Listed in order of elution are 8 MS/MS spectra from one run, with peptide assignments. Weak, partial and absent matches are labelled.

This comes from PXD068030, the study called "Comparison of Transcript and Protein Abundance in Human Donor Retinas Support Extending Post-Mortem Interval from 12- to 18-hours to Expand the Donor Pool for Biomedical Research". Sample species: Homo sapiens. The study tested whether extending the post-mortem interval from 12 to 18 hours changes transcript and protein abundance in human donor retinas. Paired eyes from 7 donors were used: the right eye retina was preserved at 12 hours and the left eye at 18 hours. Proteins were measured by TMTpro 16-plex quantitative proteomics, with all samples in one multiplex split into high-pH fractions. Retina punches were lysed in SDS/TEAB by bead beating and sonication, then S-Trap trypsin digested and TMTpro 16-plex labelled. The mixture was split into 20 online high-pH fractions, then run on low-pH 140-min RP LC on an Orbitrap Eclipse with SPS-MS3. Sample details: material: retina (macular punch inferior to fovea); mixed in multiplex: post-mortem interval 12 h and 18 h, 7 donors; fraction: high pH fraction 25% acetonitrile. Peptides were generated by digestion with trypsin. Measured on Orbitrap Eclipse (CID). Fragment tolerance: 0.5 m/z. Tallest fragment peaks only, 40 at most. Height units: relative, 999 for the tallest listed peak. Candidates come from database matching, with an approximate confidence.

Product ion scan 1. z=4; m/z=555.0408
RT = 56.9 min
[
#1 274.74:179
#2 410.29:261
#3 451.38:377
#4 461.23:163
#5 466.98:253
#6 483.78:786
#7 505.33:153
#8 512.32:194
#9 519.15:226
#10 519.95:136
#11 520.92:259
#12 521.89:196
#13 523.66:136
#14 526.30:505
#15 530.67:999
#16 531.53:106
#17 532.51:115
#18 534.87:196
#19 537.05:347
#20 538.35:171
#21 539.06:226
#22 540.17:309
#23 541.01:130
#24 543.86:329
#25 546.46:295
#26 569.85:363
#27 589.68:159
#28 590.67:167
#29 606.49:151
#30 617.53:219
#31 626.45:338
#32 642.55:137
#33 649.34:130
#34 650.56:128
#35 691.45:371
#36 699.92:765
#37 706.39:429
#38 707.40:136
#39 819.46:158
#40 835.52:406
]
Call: (tmtpro)-LC(cam)AGIM(ox)ITAS(ph)HNPK(tmtpro)
How sure: 70%
Other candidates: (tmtpro)-LC(cam)AGIM(ox)IT(ph)ASHNPK(tmtpro) (confidence 20%)
Positional isomers that this scan does not fully resolve.
Source protein: Phosphopentomutase (PGM2, Q96G03) | Protein's organism: Homo sapiens
Peaks accounted for for the leading candidate: 274.74: y2^2; 451.38: y1; 483.78: y5^2 or b6^2; 520.92: y7-H3PO4^2; 530.67: precursor-H3PO4^4; 540.17: b7^2; 569.85: y7^2; 617.53: b9-H2O^2 or y8-H2O^2; 626.45: y8^2 or b9^2; 649.34: b3; 699.92: y9^2; 706.39: b4; 707.40: b4 M+1; 819.46: b5; 835.52: b12^2

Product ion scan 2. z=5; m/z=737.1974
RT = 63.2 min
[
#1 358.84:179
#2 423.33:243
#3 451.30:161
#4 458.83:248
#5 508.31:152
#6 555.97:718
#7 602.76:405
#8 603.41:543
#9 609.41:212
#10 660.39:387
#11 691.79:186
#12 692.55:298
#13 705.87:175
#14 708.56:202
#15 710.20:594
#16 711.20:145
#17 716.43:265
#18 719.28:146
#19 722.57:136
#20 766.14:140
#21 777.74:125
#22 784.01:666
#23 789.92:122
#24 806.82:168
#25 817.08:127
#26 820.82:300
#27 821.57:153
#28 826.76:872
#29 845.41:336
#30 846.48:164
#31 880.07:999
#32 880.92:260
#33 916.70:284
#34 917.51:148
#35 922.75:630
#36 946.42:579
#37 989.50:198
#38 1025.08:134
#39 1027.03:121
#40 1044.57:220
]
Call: (tmtpro)-VAQLEAQC(cam)QEPC(cam)K(tmtpro)DTVQIHDITGK(tmtpro) isolated at M+1
How sure: 99%
Other candidates: none in contention
PTMs: a TMTpro tag on the N-terminus, carbamidomethylation on C8, carbamidomethylation on C12, a TMTpro tag on K13 and a TMTpro tag on K24 | Molecular formula: C139[13C]21H265N37[15N]6O50S2 | Calculated mass: 3679.9484 Da | Source protein: Fibrinogen gamma chain (FGG, P02679) | Protein's organism: Homo sapiens
Peaks accounted for: 451.30: y1; 508.31: y2; 603.41: b3; 609.41: y3; 708.56: y10^2 or y13^3; 716.43: b4; 722.57: y4; 766.14: y11^2; 784.01: y15^3; 826.76: y16^3; 845.41: b5; 846.48: b5 M+1; 880.07: y17^3; 922.75: y18^3; 946.42: y19^3; 989.50: y20^3; 1025.08: b21^3; 1027.03: y21^3; 1044.57: b7

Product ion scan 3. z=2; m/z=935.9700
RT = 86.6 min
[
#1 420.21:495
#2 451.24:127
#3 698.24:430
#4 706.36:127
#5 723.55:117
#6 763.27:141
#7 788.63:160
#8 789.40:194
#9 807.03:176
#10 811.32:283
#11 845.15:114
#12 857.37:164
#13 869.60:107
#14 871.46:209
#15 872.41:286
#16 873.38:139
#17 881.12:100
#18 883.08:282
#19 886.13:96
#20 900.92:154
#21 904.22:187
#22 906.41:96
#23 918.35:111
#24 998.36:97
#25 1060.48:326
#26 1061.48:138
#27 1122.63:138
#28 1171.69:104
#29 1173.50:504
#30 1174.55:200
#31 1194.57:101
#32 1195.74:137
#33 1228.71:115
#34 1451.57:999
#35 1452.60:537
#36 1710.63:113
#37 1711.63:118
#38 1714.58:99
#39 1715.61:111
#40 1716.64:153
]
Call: (tmtpro)-N(deam)YDIPAEMTGLWR
How sure: 45%
Other candidates: another sequence or form (confidence 55%)
Peaks accounted for: 420.21: b1; 698.24: b3; 763.27: y6; 811.32: b4; 1060.48: y9; 1061.48: y9 M+1; 1173.50: y10; 1174.55: y10 M+1; 1451.57: y12; 1452.60: y12 M+1

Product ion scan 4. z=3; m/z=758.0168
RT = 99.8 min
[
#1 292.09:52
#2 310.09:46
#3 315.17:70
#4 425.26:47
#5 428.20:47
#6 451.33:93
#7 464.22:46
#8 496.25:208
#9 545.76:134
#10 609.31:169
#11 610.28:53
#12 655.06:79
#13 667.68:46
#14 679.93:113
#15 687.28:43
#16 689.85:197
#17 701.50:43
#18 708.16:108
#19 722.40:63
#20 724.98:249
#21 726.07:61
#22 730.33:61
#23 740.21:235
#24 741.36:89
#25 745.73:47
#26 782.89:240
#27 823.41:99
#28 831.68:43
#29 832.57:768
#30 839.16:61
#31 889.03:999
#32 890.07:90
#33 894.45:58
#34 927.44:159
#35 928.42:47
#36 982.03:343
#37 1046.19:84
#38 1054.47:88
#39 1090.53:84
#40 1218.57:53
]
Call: (tmtpro)-YLC(cam)DAYQC(cam)ADVIWQY
How sure: 99%
Other candidates: none in contention
PTMs: a TMTpro tag on the N-terminus, carbamidomethylation on C3 and carbamidomethylation on C8 | Molecular formula: C97[13C]7H147N21[15N]2O30S2 | Calculated mass: 2271.0301 Da | Source protein: Glutathione S-transferase LANCL1 (LANCL1, O43813) | Protein's organism: Homo sapiens
Peaks accounted for: 292.09: y2-H2O; 310.09: y2; 464.22: b5^2; 496.25: y3; 545.76: b6^2; 609.31: y4; 610.28: y4 M+1; 689.85: b8^2; 782.89: b10^2; 823.41: y6; 832.57: b11^2; 889.03: b12^2; 894.45: y7; 927.44: b5; 928.42: b5 M+1; 982.03: b13^2; 1046.19: b14^2; 1054.47: y8; 1090.53: b6; 1218.57: b7

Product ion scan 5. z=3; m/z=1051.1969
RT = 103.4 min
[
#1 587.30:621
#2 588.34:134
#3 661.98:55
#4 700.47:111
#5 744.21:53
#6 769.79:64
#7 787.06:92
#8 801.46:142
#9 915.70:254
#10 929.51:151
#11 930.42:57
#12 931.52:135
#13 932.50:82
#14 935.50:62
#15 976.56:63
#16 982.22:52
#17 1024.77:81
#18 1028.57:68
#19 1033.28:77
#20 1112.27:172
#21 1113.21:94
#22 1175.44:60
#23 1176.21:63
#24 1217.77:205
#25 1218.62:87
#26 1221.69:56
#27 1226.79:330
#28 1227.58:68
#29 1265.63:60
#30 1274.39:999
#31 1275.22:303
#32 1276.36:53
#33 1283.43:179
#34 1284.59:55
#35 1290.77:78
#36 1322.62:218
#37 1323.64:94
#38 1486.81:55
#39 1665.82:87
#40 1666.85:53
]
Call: (tmtpro)-ELAQN(deam)ASSDTPMDPVTFIQTLPSDLR
How sure: 70%
Other candidates: (tmtpro)-ELAQ(deam)NASSDTPMDPVTFIQTLPSDLR (confidence 10%); another sequence or form (confidence 20%)
Positional isomers that this scan does not fully resolve.
Peaks accounted for for the leading candidate: 587.30: y5; 588.34: y5 M+1; 661.98: b10^2; 700.47: y6; 744.21: y13^2; 801.46: y7; 915.70: y16^2; 929.51: y8; 930.42: y8 M+1; 931.52: b15^2; 982.22: b16^2; 1112.27: b18^2; 1176.21: b19^2; 1217.77: b20-H2O^2; 1221.69: b9; 1226.79: b20^2; 1274.39: b21-H2O^2; 1283.43: b21^2; 1290.77: y11; 1322.62: b10; 1323.64: b10 M+1; 1486.81: y13; 1665.82: b13; 1666.85: b13 M+1

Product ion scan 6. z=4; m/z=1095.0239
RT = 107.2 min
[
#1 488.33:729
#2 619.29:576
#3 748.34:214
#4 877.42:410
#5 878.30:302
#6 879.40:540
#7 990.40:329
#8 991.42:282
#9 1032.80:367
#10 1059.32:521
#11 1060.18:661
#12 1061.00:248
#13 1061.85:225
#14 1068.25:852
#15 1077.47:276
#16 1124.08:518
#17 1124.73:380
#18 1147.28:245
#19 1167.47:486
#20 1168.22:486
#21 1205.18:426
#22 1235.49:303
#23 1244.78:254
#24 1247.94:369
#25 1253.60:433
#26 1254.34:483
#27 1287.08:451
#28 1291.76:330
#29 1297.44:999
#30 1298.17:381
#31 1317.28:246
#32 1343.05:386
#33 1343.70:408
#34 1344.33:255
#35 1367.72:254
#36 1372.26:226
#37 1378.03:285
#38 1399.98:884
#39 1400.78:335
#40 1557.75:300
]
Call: (tmtpro)-EYLIMGLDGATYDLEGHPQYLLDSNSWIEEMPSER isolated at M+1
How sure: 85%
Other candidates: another sequence or form (confidence 15%)
PTMs: a TMTpro tag on the N-terminus | Molecular formula: C188[13C]7H292N44[15N]2O64S2 | Calculated mass: 4375.0625 Da
Peaks accounted for: 488.33: y4; 619.29: y5; 748.34: y6; 877.42: y7; 990.40: y8; 1124.73: b7; 1343.05: b21^2; 1367.72: b10; 1557.75: b25^2

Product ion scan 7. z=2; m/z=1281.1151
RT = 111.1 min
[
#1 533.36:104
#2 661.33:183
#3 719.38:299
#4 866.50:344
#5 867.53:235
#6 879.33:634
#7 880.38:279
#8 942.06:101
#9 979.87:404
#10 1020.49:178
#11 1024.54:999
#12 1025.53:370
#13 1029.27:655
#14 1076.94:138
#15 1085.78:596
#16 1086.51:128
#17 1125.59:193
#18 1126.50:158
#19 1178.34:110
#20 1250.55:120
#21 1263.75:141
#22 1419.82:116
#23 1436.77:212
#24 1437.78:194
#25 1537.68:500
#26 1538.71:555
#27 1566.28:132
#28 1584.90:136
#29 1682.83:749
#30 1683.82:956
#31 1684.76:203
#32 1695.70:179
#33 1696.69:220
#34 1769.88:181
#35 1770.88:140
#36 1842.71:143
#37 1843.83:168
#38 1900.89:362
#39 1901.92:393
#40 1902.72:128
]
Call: (tmtpro)-DIWFGTPEGEFVSMGVISDGN
How sure: 90%
Other candidates: none in contention
PTMs: a TMTpro tag on the N-terminus | Molecular formula: C109[13C]7H170N24[15N]2O37S | Calculated mass: 2560.2116 Da | Source protein: Malate dehydrogenase, cytoplasmic (MDH1, P40925) | Protein's organism: Homo sapiens
Peaks accounted for: 533.36: b2; 661.33: y7; 719.38: b3; 866.50: b4; 867.53: b4 M+1; 879.33: y9; 880.38: y9 M+1; 1024.54: b6; 1025.53: b6 M+1; 1125.59: y11; 1126.50: y11 M+1; 1250.55: b8; 1436.77: b10; 1437.78: b10 M+1; 1537.68: y15; 1538.71: y15 M+1; 1682.83: b12; 1683.82: b12 M+1; 1695.70: y17; 1696.69: y17 M+1; 1769.88: b13; 1770.88: b13 M+1; 1842.71: y18; 1843.83: y18 M+1; 1900.89: b14; 1901.92: b14 M+1

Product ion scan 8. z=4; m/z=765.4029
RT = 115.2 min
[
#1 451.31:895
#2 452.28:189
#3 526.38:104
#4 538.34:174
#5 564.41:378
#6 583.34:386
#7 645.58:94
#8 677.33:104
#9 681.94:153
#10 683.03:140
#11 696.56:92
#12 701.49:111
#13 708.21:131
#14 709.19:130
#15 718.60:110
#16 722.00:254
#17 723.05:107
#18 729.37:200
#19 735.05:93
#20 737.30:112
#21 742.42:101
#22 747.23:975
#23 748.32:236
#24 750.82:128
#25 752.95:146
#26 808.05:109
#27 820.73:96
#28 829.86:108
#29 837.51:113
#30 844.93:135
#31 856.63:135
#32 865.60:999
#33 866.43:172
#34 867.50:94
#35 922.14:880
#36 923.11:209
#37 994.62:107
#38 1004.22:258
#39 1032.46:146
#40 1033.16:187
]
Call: (tmtpro)-LSSSDSIGPDVTDILSDIAEEASK(tmtpro) isolated at M+1
How sure: 55%
Other candidates: another sequence or form (confidence 45%)
Peaks accounted for: 451.31: y1; 452.28: y1 M+1; 526.38: y7^2 or b8^2; 538.34: y2; 564.41: a3; 994.62: b7; 1004.22: y16^2 or b17^2; 1032.46: y17^2